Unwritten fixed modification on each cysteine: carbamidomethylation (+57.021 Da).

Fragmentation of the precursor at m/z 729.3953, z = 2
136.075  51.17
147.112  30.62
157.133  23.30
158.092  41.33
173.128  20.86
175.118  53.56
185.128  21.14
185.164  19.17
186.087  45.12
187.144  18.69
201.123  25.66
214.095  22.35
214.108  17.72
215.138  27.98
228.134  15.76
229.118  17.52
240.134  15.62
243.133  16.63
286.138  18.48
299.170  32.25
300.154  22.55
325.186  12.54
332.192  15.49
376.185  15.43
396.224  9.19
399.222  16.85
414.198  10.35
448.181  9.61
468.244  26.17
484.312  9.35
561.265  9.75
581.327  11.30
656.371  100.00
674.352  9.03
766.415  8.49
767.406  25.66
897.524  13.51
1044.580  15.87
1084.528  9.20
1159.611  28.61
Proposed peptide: NAIDFLQPGAVANK (99%)
Molecular formula: C65H104N18O20
Precursor error: +5.9 ppm
Intensity explained: 58%
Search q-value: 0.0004
Neutral mass: 1456.776 Da
Stretches of unproven order: N1-A2, P8-V11, A12-N13
Peak labels: 147.112: y1, 332.192: y3, 656.371: y7, 1044.580: y10, 1159.611: y11, 186.087: b2, 299.170: b3, 414.198: b4, 561.265: b5, 674.352: b6, 767.406: y8-NH3, 158.092: a2, 157.133: int AI-CO, 185.128: int AI, 201.123: int ID-CO, 228.134: int GAV, 229.118: int ID, 300.154: int AID, 325.186: int PGAV, 376.185: int IDF, 396.224: int LQPG

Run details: Ancient dental calculus from individuals at archaeological sites in the Eastern Eurasian steppe was analysed by shotgun proteomics to detect dietary milk proteins. The aim was to date the onset of ruminant and horse dairying across about 5000 years. The sample: organism: Homo sapiens (ancient); material: dental calculus; extract: demineralized, SP3 protein extraction. The protease used was trypsin. Spectrometer: Q Exactive.